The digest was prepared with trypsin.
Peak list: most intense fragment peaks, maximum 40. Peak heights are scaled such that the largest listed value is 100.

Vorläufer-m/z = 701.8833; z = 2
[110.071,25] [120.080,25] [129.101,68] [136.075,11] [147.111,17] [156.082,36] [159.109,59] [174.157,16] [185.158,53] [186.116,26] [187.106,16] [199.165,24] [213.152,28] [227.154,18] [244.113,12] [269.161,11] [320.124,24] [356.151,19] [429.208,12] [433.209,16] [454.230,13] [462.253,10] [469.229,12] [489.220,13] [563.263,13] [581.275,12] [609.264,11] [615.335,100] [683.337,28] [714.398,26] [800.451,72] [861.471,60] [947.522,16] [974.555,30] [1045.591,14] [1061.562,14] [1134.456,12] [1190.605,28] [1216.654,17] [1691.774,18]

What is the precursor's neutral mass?
(m/z − 1.00728) × 2 = 1401.752 Da.

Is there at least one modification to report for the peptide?
No, nothing to report.

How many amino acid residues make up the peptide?
12 amino acid residues.

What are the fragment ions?
immonium F = 120.080; y1-H2O = 129.101; y1 = 147.111; internal-PQLD = 454.230; y4 = 462.253; b6-NH3 = 683.337; y7 = 800.451; y8 = 947.522; y9 = 1061.562; y10 = 1190.605

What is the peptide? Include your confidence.
IVENFPQLDLSK
Confidence in the match: 0.99
Close rivals: n/a

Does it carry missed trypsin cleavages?
No site was missed.